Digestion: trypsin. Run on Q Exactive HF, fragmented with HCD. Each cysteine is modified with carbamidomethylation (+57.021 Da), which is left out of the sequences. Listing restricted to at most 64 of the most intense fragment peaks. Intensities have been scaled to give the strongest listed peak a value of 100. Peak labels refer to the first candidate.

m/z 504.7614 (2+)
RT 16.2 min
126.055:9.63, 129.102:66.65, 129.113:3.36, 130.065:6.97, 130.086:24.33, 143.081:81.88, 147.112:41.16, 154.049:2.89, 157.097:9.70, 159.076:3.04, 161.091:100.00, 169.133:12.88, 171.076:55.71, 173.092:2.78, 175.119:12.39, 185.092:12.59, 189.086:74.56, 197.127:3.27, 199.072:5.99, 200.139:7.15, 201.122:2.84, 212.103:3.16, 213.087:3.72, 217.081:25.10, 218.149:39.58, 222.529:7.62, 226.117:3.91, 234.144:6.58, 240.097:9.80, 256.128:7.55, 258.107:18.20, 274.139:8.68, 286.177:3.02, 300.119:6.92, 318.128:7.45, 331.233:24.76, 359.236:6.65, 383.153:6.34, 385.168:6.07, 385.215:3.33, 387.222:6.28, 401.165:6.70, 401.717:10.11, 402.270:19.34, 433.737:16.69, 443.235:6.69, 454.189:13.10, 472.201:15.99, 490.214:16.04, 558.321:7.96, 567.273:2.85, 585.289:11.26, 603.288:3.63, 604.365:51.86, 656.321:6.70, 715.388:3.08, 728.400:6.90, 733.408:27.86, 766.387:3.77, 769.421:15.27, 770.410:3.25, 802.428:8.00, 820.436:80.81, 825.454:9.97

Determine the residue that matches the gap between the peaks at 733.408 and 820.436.
Spacing 87.028 -> serine (S), residue mass 87.032.

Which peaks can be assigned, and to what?
y1+ +K	147.112
y2+ +A	218.149
y3+ +L	331.233
y4+ +A	402.270
y6+ +TT	604.365
y7+ +E	733.408
y8+ +S	820.436
b2+ +ST	189.086
y1-H2O+	129.102
y1-NH3+	130.086
y2-H2O+	200.139
y2-NH3+	201.122
y8-H2O+	802.428
y8-H2O++	401.717
b2-H2O+	171.076
b3-H2O+	258.107
a2+	161.091
int. TA	173.092
int. SE-H2O	199.072
int. SE	217.081
int. TTA-H2O	256.128
int. TTA	274.139
int. TAL	286.177
int. TSE-H2O	300.119
int. TSE	318.128
int. TTAL	387.222

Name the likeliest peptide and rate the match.
STSETTALAK
P(correct): 99%

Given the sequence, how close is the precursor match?
The theoretical value, m/z 504.7640, yields a relative error of -5.2 ppm.

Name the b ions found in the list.
b2.

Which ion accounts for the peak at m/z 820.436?
m/z 820.436 is y8+: the last 8 residues (SETTALAK), charge 1+.